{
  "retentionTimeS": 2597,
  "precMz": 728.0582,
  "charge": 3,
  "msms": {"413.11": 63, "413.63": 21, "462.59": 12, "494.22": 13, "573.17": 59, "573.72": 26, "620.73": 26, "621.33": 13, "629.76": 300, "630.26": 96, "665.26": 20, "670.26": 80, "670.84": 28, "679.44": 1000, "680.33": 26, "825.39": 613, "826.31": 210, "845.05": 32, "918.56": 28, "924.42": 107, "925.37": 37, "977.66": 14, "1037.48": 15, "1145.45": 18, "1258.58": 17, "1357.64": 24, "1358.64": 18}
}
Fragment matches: b7 2+ 413.11, y10-H2O 2+ 620.73, y10 2+ 629.76, y11 2+ 679.44, b7 825.39, b7 iso1 826.31, b8 924.42, b8 iso1 925.37, y10 1258.58, y11 1357.64, y11 iso1 1358.64
Leading candidate: FAHLLDQVSRVDPEMRIR
Est. probability: 60%
Close rivals: other (40%)

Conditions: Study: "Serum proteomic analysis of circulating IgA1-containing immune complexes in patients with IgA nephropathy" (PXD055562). Derived from Homo sapiens. Protease used: trypsin. The instrument used was LTQ Orbitrap Velos. Fragment m/z values are accurate only to about 0.5.